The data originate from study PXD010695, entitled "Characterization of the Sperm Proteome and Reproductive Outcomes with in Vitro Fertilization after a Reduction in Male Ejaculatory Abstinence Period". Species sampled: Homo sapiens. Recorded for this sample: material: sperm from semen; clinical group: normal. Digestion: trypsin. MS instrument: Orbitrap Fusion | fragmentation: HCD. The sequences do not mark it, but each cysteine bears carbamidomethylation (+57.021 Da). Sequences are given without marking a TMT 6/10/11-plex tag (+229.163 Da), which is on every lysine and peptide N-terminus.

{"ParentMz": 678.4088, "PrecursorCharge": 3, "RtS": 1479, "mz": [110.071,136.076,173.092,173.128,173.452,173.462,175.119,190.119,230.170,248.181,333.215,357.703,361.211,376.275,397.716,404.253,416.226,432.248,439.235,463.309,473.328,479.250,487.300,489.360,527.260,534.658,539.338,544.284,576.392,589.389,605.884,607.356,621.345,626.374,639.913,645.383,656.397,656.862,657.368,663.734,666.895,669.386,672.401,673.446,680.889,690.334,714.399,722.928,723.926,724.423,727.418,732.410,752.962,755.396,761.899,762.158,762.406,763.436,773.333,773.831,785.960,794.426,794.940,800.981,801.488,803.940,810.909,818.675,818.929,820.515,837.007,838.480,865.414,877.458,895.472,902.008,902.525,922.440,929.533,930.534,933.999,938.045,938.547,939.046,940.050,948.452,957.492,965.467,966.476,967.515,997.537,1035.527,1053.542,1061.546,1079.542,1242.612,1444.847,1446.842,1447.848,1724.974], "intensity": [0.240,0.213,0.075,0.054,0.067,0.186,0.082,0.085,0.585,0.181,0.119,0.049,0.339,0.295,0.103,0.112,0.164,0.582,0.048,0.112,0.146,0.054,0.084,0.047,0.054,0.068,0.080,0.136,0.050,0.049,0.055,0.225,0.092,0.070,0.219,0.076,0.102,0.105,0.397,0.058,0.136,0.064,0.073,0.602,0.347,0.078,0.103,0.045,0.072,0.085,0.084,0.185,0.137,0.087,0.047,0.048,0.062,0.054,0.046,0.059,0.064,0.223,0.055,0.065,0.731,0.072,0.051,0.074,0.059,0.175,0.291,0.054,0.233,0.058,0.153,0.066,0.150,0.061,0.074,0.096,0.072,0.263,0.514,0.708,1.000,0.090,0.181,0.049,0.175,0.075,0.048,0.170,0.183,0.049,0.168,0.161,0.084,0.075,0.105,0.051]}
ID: MAPPETKFPLSK (99%)
PTMs: only the fixed ones; Formula: C86[13C]12H160N17[15N]3O23S; Explained intensity: 35%; Taxon: Homo sapiens; Stretches of unproven order: P4-E5
Explained peaks: 230.17 -> intact tag | 333.22 -> a1 | 361.21 -> b1 | 376.28 -> y1 | 404.25 -> a2 | 432.25 -> b2 | 463.31 -> y2 | 534.66 -> y10(3+) | 576.39 -> y3 | 589.39 -> y6(2+) | 607.36 -> b7(2+) | 639.91 -> y7(2+) | 672.40 -> precursor-18(3+) | 673.45 -> y4 | 680.89 -> b8(2+) | 752.96 -> y9(2+) | 755.40 -> b5 | 785.96 -> b10(2+) | 801.49 -> y10(2+) | 820.52 -> y5 | 837.01 -> y11(2+) | 929.53 -> internal PPETKF
Probably co-isolated: YLDEDTIYHLQPSGR (3+, m/z 679.35): 175.12 -> y1 | 416.23 -> y4 | 544.28 -> y5 | 621.35 -> b3 | 657.37 -> y6 | 794.43 -> y7 | 865.41 -> b5 | 957.49 -> y8 | 1079.54 -> b7 | 1242.61 -> b8